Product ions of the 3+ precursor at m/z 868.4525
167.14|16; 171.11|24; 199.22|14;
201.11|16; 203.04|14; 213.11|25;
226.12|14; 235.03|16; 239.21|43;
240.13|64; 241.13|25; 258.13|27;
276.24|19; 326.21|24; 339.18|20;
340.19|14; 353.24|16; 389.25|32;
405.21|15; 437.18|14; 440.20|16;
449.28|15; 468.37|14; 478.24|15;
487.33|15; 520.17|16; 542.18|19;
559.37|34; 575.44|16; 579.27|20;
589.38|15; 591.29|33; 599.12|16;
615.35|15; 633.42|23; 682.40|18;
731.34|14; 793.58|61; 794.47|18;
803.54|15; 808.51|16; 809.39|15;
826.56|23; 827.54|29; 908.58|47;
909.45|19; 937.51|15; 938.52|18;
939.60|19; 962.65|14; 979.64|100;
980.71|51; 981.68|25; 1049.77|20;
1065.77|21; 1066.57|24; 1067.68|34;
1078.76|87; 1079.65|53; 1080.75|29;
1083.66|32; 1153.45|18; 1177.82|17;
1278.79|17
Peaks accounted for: 239.21 = b2-H2O, 276.24 = y2, 389.25 = y3, 559.37 = y5, 589.38 = y11++, 599.12 = b10++, 793.58 = y7, 794.47 = y7 13C, 808.51 = b7-H2O, 826.56 = b7, 908.58 = y8, 909.45 = y8 13C, 937.51 = b8-H2O, 938.52 = b8-NH3, 979.64 = y9, 980.71 = y9 13C, 1066.57 = b9-NH3, 1078.76 = y10, 1079.65 = y10 13C, 1083.66 = b9, 1177.82 = y11, 1278.79 = y12
Leading candidate: QKPQ(deam)ITEEQLETVVADFSGLLEK
Estimated confidence: 75%
Runners-up: Q(deam)KPQITEEQLETVVADFSGLLEK 15%
Same sequence; the site is what is uncertain.
Neutral mass: 2602.336 Da

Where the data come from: Proteins were subjected to digestion with trypsin. Tandem mass spectra were obtained by HCD. The fragment scans are low resolution (about ±0.5 m/z).